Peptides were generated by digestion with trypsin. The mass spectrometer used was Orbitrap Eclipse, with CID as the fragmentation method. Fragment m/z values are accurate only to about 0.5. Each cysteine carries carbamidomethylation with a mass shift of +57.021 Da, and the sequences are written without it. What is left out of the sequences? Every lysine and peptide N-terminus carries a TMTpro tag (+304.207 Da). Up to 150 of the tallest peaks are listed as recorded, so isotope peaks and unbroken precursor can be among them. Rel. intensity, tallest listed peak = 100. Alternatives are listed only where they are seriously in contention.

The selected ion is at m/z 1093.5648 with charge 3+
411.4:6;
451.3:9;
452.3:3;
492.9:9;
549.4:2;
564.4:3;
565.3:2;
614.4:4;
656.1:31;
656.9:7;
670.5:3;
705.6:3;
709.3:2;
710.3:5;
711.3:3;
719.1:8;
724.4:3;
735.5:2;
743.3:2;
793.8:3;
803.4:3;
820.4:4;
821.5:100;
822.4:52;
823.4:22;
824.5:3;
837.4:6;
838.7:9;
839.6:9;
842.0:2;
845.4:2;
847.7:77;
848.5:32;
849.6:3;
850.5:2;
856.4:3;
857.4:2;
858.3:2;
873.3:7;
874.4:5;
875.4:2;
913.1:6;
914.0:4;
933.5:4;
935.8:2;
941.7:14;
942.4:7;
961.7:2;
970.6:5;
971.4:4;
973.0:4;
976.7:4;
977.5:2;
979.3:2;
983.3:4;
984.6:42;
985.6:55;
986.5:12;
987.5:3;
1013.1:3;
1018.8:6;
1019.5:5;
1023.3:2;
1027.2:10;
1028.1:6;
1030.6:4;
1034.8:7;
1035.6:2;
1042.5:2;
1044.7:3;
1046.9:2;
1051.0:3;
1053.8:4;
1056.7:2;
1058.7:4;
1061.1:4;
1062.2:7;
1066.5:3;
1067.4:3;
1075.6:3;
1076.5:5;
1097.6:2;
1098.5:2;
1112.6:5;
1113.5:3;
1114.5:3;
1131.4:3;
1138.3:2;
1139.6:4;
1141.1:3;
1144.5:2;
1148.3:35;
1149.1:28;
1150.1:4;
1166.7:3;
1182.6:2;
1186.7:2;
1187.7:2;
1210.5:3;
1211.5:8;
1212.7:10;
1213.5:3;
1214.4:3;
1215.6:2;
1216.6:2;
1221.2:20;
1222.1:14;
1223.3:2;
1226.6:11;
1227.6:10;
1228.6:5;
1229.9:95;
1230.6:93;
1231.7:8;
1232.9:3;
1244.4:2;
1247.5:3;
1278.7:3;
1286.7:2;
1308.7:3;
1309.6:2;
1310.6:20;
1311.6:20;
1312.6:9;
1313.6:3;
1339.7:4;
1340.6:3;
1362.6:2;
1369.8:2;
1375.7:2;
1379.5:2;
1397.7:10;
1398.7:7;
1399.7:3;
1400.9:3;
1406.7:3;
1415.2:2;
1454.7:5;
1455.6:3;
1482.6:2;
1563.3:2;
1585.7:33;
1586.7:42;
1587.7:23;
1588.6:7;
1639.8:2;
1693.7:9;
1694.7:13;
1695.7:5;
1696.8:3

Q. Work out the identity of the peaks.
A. 451.3 y1+ +K | 564.4 y2+ +L | 724.4 y3+ +C | 821.5 y4+ +P | 984.6 y5+ +Y | 1112.6 y6+ +Q | 1226.6 y7+ +N | 1339.7 y8+ +L | 1693.7 y11+ +PQE | 847.7 y11++ | 941.7 y13++ +GM | 709.3 b3+ +FQE | 837.4 b4+ +Q | 1097.6 b6+ +FL | 1211.5 b7+ +N | 1310.6 b8+ +V | 656.1 b8++ | 1397.7 b9+ +S | 1454.7 b10+ +G | 1585.7 b11+ +M | 1027.2 b15++ | 1229.9 b18++ +NQY | 1212.7 y18-H2O++ | 492.9 y5++ or b5++ | 838.7 y11-H2O++ or y11-NH3++ | 1148.3 y17++ or b17++ | 822.4 y4+ 13C | 1113.5 y6+ 13C | 1227.6 y7+ 13C | 1311.6 b8+ 13C | 1340.6 y8+ 13C | 1398.7 b9+ 13C | 1455.6 b10+ 13C

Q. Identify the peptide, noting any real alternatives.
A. FQEQFLNVSGMPQELNQYPCLK
Match probability: 99%